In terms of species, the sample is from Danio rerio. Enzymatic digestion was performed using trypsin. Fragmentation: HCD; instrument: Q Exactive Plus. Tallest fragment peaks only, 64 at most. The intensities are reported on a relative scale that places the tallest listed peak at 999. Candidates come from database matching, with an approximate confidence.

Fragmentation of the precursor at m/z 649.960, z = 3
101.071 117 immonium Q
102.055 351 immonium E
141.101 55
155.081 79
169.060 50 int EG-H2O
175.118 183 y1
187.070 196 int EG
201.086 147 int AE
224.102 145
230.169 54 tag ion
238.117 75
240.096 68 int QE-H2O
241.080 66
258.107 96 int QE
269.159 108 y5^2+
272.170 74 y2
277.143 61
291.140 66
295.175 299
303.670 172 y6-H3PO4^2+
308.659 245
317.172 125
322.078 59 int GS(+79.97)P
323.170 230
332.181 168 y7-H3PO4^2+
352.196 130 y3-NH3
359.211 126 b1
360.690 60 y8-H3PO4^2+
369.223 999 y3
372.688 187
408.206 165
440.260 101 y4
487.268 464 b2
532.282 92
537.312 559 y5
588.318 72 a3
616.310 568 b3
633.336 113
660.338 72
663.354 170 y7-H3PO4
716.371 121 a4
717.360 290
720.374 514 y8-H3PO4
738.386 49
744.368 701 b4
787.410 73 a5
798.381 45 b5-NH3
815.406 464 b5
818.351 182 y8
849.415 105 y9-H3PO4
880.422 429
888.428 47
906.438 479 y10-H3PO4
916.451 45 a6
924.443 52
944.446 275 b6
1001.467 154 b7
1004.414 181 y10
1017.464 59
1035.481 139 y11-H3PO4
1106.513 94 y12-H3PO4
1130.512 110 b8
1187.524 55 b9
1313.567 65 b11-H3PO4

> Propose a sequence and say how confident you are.
(+229.16)-EQEQAEGEGGS(+79.97)PAPPR (0.99)